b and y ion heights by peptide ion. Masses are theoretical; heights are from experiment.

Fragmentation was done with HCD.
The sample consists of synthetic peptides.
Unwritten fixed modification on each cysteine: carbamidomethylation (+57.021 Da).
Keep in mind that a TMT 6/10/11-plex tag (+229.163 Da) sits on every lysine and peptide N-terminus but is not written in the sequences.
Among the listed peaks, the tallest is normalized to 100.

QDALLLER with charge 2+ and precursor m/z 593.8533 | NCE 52
productMz 175.119 | h 88 | ion y1
productMz 304.162 | h 10 | ion y2
productMz 358.229 | h 20 | ion b1
productMz 417.246 | h 6 | ion y3
productMz 473.256 | h 100 | ion b2
productMz 530.330 | h 4 | ion y4
productMz 544.293 | h 82 | ion b3
productMz 643.414 | h 3 | ion y5
productMz 657.377 | h 43 | ion b4
productMz 714.451 | h 16 | ion y6
productMz 770.461 | h 5 | ion b5
productMz 829.478 | h 2 | ion y7

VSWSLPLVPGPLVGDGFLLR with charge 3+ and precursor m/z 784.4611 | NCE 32
productMz 175.119 | h 5 | ion y1
productMz 329.239 | h 3 | ion b1
productMz 543.819 | h 18 | ion y10 2+
productMz 572.330 | h 3 | ion y11 2+
productMz 602.350 | h 3 | ion b3
productMz 605.377 | h 20 | ion y5
productMz 620.856 | h 58 | ion y12 2+
productMz 689.382 | h 20 | ion b4
productMz 720.404 | h 4 | ion y6
productMz 777.425 | h 39 | ion y7
productMz 802.466 | h 84 | ion b5
productMz 875.517 | h 4 | ion y17 2+
productMz 876.494 | h 23 | ion y8
productMz 899.519 | h 3 | ion b6
productMz 989.578 | h 6 | ion y9
productMz 1012.603 | h 51 | ion b7
productMz 1086.631 | h 9 | ion y10
productMz 1111.671 | h 43 | ion b8
productMz 1143.652 | h 14 | ion y11
productMz 1240.705 | h 100 | ion y12

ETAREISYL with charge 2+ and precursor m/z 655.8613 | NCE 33
productMz 132.102 | h 11 | ion y1
productMz 295.165 | h 46 | ion y2
productMz 344.203 | h 24 | ion b4 2+
productMz 359.213 | h 36 | ion b1
productMz 382.197 | h 11 | ion y3
productMz 408.724 | h 45 | ion b5 2+
productMz 460.260 | h 10 | ion b2
productMz 465.266 | h 29 | ion b6 2+
productMz 495.281 | h 6 | ion y4
productMz 508.782 | h 55 | ion b7 2+
productMz 531.298 | h 13 | ion b3
productMz 590.314 | h 100 | ion b8 2+
productMz 687.399 | h 4 | ion b4
productMz 780.425 | h 4 | ion y6
productMz 851.462 | h 8 | ion y7
productMz 929.525 | h 5 | ion b6
productMz 952.510 | h 29 | ion y8
productMz 1016.557 | h 7 | ion b7
productMz 1179.621 | h 3 | ion b8

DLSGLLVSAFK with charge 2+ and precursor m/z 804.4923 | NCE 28
productMz 345.197 | h 49 | ion b1
productMz 376.276 | h 43 | ion y1
productMz 458.281 | h 39 | ion b2
productMz 523.344 | h 40 | ion y2
productMz 545.313 | h 34 | ion b3
productMz 594.381 | h 33 | ion y3
productMz 602.335 | h 17 | ion b4
productMz 681.413 | h 100 | ion y4
productMz 715.419 | h 55 | ion b5
productMz 780.482 | h 62 | ion y5
productMz 828.503 | h 73 | ion b6
productMz 893.566 | h 43 | ion y6
productMz 927.571 | h 70 | ion b7
productMz 1006.650 | h 8 | ion y7
productMz 1014.603 | h 18 | ion b8
productMz 1063.671 | h 21 | ion y8
productMz 1085.640 | h 13 | ion b9
productMz 1150.703 | h 25 | ion y9
productMz 1232.709 | h 14 | ion b10
productMz 1263.787 | h 19 | ion y10

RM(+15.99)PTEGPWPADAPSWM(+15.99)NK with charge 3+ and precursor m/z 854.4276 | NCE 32
productMz 319.181 | h 2 | ion y3 2+
productMz 376.276 | h 23 | ion y1
productMz 386.271 | h 7 | ion b1
productMz 412.220 | h 8 | ion y4 2+
productMz 430.729 | h 13 | ion b5 2+
productMz 455.736 | h 2 | ion y5 2+
productMz 459.239 | h 7 | ion b6 2+
productMz 490.319 | h 38 | ion y2
productMz 504.263 | h 54 | ion y6 2+
productMz 507.766 | h 15 | ion b7 2+
productMz 533.307 | h 3 | ion b2
productMz 539.781 | h 10 | ion y7 2+
productMz 600.805 | h 31 | ion b8 2+
productMz 637.354 | h 20 | ion y3
productMz 649.332 | h 20 | ion b9 2+
productMz 681.340 | h 23 | ion y10 2+
productMz 684.850 | h 11 | ion b10 2+
productMz 731.407 | h 3 | ion b4
productMz 742.364 | h 100 | ion b11 2+
productMz 777.882 | h 34 | ion b12 2+
productMz 823.433 | h 16 | ion y4
productMz 826.409 | h 3 | ion b13 2+
productMz 860.450 | h 8 | ion b5
productMz 869.925 | h 5 | ion b14 2+
productMz 910.465 | h 16 | ion y5
productMz 917.471 | h 13 | ion b6
productMz 962.964 | h 2 | ion b15 2+
productMz 1007.518 | h 57 | ion y6
productMz 1078.555 | h 33 | ion y7
productMz 1193.582 | h 11 | ion y8
productMz 1200.603 | h 28 | ion b8
productMz 1264.619 | h 10 | ion y9
productMz 1297.656 | h 23 | ion b9
productMz 1361.672 | h 18 | ion y10
productMz 1483.720 | h 10 | ion b11
productMz 1554.757 | h 7 | ion b12
productMz 1701.826 | h 2 | ion y13

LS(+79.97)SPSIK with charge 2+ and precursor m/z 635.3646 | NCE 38
productMz 337.226 | h 2 | ion y4 2+
productMz 343.254 | h 81 | ion b1
productMz 376.276 | h 100 | ion y1
productMz 489.360 | h 19 | ion y2
productMz 510.253 | h 6 | ion b2
productMz 576.392 | h 11 | ion y3
productMz 597.285 | h 2 | ion b3
productMz 673.445 | h 55 | ion y4
productMz 760.477 | h 27 | ion y5

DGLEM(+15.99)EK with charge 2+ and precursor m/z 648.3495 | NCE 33
productMz 345.197 | h 100 | ion b1
productMz 376.276 | h 66 | ion y1
productMz 402.219 | h 23 | ion b2
productMz 505.318 | h 30 | ion y2
productMz 515.303 | h 50 | ion b3
productMz 644.345 | h 75 | ion b4
productMz 652.354 | h 29 | ion y3
productMz 781.396 | h 15 | ion y4
productMz 791.381 | h 8 | ion b5
productMz 920.423 | h 17 | ion b6
productMz 951.502 | h 28 | ion y6

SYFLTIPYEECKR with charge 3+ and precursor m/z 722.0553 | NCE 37
productMz 175.119 | h 22 | ion y1
productMz 266.692 | h 4 | ion y2 2+
productMz 317.202 | h 25 | ion b1
productMz 346.707 | h 14 | ion y3 2+
productMz 411.229 | h 24 | ion y4 2+
productMz 475.750 | h 4 | ion y5 2+
productMz 480.266 | h 29 | ion b2
productMz 557.282 | h 2 | ion y6 2+
productMz 605.808 | h 71 | ion y7 2+
productMz 627.334 | h 65 | ion b3
productMz 662.350 | h 11 | ion y8 2+
productMz 692.407 | h 9 | ion y3
productMz 712.874 | h 12 | ion y9 2+
productMz 740.418 | h 53 | ion b4
productMz 769.416 | h 11 | ion y10 2+
productMz 821.450 | h 11 | ion y4
productMz 841.466 | h 74 | ion b5
productMz 842.950 | h 12 | ion y11 2+
productMz 924.482 | h 9 | ion y12 2+
productMz 950.493 | h 8 | ion y5
productMz 954.550 | h 24 | ion b6
productMz 995.523 | h 10 | ion b12 2+
productMz 1113.556 | h 9 | ion y6
productMz 1210.609 | h 100 | ion y7
productMz 1214.666 | h 3 | ion b8
productMz 1323.693 | h 10 | ion y8
productMz 1424.740 | h 13 | ion y9
productMz 1537.825 | h 6 | ion y10

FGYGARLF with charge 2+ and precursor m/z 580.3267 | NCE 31
productMz 166.086 | h 15 | ion y1
productMz 279.170 | h 14 | ion y2
productMz 363.700 | h 2 | ion y6 2+
productMz 377.239 | h 20 | ion b1
productMz 434.260 | h 11 | ion b2
productMz 435.271 | h 4 | ion y3
productMz 441.245 | h 100 | ion b6 2+
productMz 497.787 | h 19 | ion b7 2+
productMz 506.309 | h 3 | ion y4
productMz 563.330 | h 13 | ion y5
productMz 597.323 | h 25 | ion b3
productMz 654.345 | h 37 | ion b4
productMz 725.382 | h 26 | ion b5
productMz 726.393 | h 18 | ion y6
productMz 783.415 | h 45 | ion y7

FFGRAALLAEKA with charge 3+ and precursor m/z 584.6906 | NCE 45
productMz 369.218 | h 38 | ion b4 2+
productMz 377.239 | h 58 | ion b1
productMz 404.737 | h 8 | ion b5 2+
productMz 440.256 | h 22 | ion b6 2+
productMz 447.313 | h 83 | ion y2
productMz 496.798 | h 28 | ion b7 2+
productMz 524.307 | h 34 | ion b2
productMz 553.340 | h 27 | ion b8 2+
productMz 576.355 | h 69 | ion y3
productMz 581.328 | h 29 | ion b3
productMz 588.858 | h 19 | ion b9 2+
productMz 647.393 | h 100 | ion y4
productMz 653.379 | h 23 | ion b10 2+
productMz 688.417 | h 8 | ion y11 2+
productMz 760.477 | h 51 | ion y5
productMz 808.467 | h 7 | ion b5
productMz 873.561 | h 16 | ion y6
productMz 879.504 | h 8 | ion b6
productMz 944.598 | h 13 | ion y7
productMz 992.588 | h 13 | ion b7
productMz 1015.635 | h 8 | ion y8
productMz 1105.672 | h 9 | ion b8
productMz 1305.752 | h 14 | ion b10

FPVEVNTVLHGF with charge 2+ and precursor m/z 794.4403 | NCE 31
productMz 166.086 | h 6 | ion y1
productMz 360.167 | h 53 | ion y3
productMz 377.239 | h 28 | ion b1
productMz 473.251 | h 13 | ion y4
productMz 572.319 | h 3 | ion y5
productMz 573.360 | h 5 | ion b3
productMz 683.390 | h 23 | ion b10 2+
productMz 702.402 | h 25 | ion b4
productMz 711.901 | h 28 | ion b11 2+
productMz 801.471 | h 26 | ion b5
productMz 915.514 | h 14 | ion b6
productMz 1016.561 | h 36 | ion b7
productMz 1115.630 | h 56 | ion b8
productMz 1211.642 | h 27 | ion y11
productMz 1228.714 | h 100 | ion b9

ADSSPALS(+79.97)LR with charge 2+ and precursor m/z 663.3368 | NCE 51
productMz 175.119 | h 99 | ion y1
productMz 288.203 | h 18 | ion y2
productMz 301.207 | h 38 | ion b1
productMz 416.234 | h 100 | ion b2
productMz 503.266 | h 45 | ion b3
productMz 590.298 | h 50 | ion b4
productMz 687.351 | h 3 | ion b5
productMz 758.388 | h 6 | ion b6

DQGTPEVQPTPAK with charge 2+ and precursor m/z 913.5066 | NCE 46
productMz 345.197 | h 100 | ion b1
productMz 376.276 | h 66 | ion y1
productMz 447.313 | h 16 | ion y2
productMz 473.256 | h 48 | ion b2
productMz 530.277 | h 64 | ion b3
productMz 544.366 | h 97 | ion y3
productMz 631.325 | h 65 | ion b4
productMz 645.413 | h 14 | ion y4
productMz 728.378 | h 4 | ion b5
productMz 742.466 | h 23 | ion y5
productMz 857.420 | h 54 | ion b6
productMz 956.489 | h 12 | ion b7
productMz 1084.547 | h 5 | ion b8